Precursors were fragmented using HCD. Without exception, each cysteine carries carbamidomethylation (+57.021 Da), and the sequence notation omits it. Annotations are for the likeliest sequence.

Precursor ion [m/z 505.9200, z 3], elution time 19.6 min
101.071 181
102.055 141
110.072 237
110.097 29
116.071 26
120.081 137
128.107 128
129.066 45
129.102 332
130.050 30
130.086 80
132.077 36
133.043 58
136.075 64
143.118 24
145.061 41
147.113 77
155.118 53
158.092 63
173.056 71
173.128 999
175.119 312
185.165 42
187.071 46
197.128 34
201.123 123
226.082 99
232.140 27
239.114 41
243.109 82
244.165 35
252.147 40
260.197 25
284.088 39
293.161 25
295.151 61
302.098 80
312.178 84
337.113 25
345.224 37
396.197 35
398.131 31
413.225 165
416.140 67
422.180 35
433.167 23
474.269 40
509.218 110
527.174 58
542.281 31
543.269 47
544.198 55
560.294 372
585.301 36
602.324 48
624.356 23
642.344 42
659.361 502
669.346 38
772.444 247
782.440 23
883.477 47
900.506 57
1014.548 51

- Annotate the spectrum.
  175.12: y1 +R; 312.18: y2 +H; 413.23: y3 +T; 560.29: y4 +F; 659.36: y5 +V; 772.44: y6 +I; 900.51: y7 +Q; 1014.55: y8 +N; 201.12: b2 +TV; 158.09: y1-NH3; 295.15: y2-NH3; 396.20: y3-NH3; 542.28: y4-H2O; 543.27: y4-NH3; 883.48: y7-NH3; 173.13: a2; 145.06: internal DG-CO; 173.06: internal DG; 187.07: internal GE; 239.11: internal TH; 243.11: internal NQ; 284.09: internal DGE-H2O; 302.10: internal DGE; 416.14: internal DGEN; 101.07: Imm-Q; 102.06: Imm-E; 110.07: Imm-H; 120.08: Imm-F

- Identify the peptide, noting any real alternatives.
  TVDGENQIVFTHR, probability 90%

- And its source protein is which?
  Tenascin (TNC, P24821), residues 91 to 103.

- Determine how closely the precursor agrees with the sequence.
  A theoretical m/z of 505.9232 puts the error at -6.3 ppm.

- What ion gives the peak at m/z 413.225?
  m/z: 413.225 | Ion: y3 | Description: the last 3 residues (THR), charge 1+

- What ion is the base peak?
  The peak at m/z 173.128 comes from a2, that is, the first 2 residues (TV), charge 1+, minus CO.